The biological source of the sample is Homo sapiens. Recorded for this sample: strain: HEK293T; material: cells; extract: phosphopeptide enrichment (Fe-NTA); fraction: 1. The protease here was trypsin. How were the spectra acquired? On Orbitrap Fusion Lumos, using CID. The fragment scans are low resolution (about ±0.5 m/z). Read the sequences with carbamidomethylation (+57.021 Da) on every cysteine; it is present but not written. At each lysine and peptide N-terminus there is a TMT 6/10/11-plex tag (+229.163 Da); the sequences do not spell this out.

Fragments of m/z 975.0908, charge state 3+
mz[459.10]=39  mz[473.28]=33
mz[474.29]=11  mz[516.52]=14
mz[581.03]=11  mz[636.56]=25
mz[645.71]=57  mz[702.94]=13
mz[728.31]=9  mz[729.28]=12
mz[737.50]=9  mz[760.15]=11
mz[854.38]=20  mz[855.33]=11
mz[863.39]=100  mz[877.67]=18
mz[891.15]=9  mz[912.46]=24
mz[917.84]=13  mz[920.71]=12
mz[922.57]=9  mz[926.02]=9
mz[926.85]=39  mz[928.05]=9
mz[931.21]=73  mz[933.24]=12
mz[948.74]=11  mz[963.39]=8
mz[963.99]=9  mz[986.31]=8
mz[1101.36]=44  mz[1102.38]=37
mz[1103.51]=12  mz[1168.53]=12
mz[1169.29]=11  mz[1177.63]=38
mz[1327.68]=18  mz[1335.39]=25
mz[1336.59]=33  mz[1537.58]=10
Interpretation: GPSQEEEDNHS[Phospho]DEEDRASEPK
Estimated probability: 80%
Could also be: GPSQEEEDNHSDEEDRAS[Phospho]EPK - 15%
These differ only in where the modification sits.
Source protein: Zinc finger CCCH domain-containing protein 18 (ZC3H18, Q86VM9)
Location: 57-77
Taxon: Homo sapiens
Peaks accounted for under the best match:
- y13-H3PO4²⁺, 863.39
- y9²⁺, 645.71
- b8, 1101.36
- y6²⁺, 459.10
- b8 isotope, 1102.38
- y2, 473.28
- y7²⁺, 516.52
- y10²⁺, 702.94
- y14-H3PO4²⁺, 920.71
- y8²⁺, 581.03
- y2 isotope, 474.29
- b11²⁺ or y5, 760.15
- y11-H3PO4²⁺, 737.50
- b5, 728.31
- b7, 986.31